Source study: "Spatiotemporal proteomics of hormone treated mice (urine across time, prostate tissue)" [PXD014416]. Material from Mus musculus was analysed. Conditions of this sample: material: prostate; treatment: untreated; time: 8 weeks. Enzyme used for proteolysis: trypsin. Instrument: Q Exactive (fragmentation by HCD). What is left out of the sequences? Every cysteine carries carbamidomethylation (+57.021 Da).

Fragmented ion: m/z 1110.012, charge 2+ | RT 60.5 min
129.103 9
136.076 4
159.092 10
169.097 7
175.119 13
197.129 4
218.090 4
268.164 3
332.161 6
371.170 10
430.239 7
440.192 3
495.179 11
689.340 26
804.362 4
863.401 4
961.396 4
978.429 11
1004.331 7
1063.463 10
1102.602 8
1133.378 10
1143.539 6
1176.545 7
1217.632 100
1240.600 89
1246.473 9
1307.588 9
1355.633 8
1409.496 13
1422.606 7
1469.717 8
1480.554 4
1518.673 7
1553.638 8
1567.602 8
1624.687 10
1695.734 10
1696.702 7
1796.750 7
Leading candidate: TAIHTAAMDMLGGSGVENQCR
Conf.: highly likely, 90%
Modifications: only the fixed ones; Bonds covered: 9 of 20; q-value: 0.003; Neutral mass: 2218.009 Da
Fragment annotation:
129.103 9 n/a
136.076 4 n/a
159.092 10 n/a
169.097 7 n/a
175.119 13 y1
197.129 4 n/a
218.090 4 n/a
268.164 3 b3-H2O
332.161 6 n/a
371.170 10 n/a
430.239 7 n/a
440.192 3 n/a
495.179 11 n/a
689.340 26 n/a
804.362 4 n/a
863.401 4 n/a
961.396 4 n/a
978.429 11 n/a
1004.331 7 n/a
1063.463 10 y10
1102.602 8 n/a
1133.378 10 n/a
1143.539 6 n/a
1176.545 7 y11
1217.632 100 n/a
1240.600 89 n/a
1246.473 9 n/a
1307.588 9 y12
1355.633 8 n/a
1409.496 13 n/a
1422.606 7 y13
1469.717 8 n/a
1480.554 4 n/a
1518.673 7 n/a
1553.638 8 y14
1567.602 8 n/a
1624.687 10 y15
1695.734 10 y16
1696.702 7 n/a
1796.750 7 y17
Apparently also in the isolation window: SPWSNKYDPPLEDGAMPSAR (2+), giving b3 371.170, y4 430.239, y7 689.340, y8 804.362, b7 863.401, b8 978.429, y11 1143.539, y12 1240.600, y13 1355.633